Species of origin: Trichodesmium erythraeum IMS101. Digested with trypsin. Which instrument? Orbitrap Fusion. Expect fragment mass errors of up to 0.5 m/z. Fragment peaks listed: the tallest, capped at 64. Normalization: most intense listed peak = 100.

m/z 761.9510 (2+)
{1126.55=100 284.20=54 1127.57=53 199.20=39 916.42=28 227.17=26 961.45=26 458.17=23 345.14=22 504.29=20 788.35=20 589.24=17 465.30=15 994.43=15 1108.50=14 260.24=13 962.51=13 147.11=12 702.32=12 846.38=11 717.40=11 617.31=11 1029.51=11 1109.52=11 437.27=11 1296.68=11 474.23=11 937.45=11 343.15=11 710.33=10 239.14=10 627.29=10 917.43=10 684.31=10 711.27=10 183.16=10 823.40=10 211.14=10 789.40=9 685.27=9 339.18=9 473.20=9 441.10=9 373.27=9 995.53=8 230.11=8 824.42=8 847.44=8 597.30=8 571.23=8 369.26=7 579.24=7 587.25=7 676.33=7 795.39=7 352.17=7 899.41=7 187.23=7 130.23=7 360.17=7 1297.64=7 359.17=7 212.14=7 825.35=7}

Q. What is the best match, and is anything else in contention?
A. ILGLPIQATAEQLR (very strong)

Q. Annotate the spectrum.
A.
* 199.20 = a2
* 227.17 = b2
* 284.20 = b3
* 369.26 = a4
* 579.24 = a6
* 717.40 = y6 or b7-H2O
* 788.35 = y7
* 899.41 = y8-NH3
* 916.42 = y8
* 917.43 = y8 13C
* 961.45 = b10-NH3
* 962.51 = b10-NH3 13C
* 1029.51 = y9
* 1126.55 = y10
* 1127.57 = y10 13C
* 1296.68 = y12
* 1297.64 = y12 13C

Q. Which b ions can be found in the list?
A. b2 and b3.